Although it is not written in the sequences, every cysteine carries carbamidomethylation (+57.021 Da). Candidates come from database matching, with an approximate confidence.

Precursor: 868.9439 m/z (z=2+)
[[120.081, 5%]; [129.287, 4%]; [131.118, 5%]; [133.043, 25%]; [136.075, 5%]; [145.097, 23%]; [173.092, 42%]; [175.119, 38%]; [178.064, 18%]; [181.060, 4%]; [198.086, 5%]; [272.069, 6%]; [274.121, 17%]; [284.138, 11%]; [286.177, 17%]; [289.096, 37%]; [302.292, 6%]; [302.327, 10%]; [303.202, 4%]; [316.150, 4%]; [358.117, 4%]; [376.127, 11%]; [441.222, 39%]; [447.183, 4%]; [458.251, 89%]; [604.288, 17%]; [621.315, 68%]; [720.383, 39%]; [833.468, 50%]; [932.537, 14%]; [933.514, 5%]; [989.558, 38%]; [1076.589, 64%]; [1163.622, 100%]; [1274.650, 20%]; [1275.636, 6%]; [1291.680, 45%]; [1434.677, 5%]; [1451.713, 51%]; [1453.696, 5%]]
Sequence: TAICQSSGVIVYPWR
Confidence: 0.99
Mods: only the fixed ones
Monoisotopic mass: 1735.8716 Da
Mass error: +1.0 ppm
Matched intensity: 90%
Bond coverage: 12 of 14
Protein match: Mucin-2 (Fcgbpl1, E9PVG8)
Organism: Mus musculus
Measured neutral mass: 1735.873 Da
Specificity: one end was not made by the enzyme
Order taken from the database: T1-A2, P13-W14
Matched peaks: 133.043 is imm C(cam), 136.075 is imm Y, 145.097 is a(2), 173.092 is b(2), 175.119 is y(1), 274.121 is internal-IC, 284.138 is internal-PW, 286.177 is b(3), 289.096 is internal-CQ, 358.117 is internal-CQS-H2O, 376.127 is internal-CQS, 441.222 is y(3)-NH3, 458.251 is y(3), 604.288 is y(4)-NH3, 621.315 is y(4), 720.383 is y(5), 833.468 is y(6), 932.537 is y(7), 989.558 is y(8), 1076.589 is y(9), 1163.622 is y(10), 1274.650 is y(11)-NH3, 1291.680 is y(11), 1434.677 is y(12)-NH3, 1451.713 is y(12)

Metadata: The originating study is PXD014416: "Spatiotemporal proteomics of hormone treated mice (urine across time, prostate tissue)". Species: Mus musculus. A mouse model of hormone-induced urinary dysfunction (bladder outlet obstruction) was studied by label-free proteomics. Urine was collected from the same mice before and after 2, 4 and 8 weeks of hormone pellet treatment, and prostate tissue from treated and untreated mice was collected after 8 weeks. Conditions of this sample: material: prostate; treatment: untreated; time: 8 weeks. Protease used: trypsin. The peptide ions were fragmented by HCD; the mass spectrometer was Q Exactive.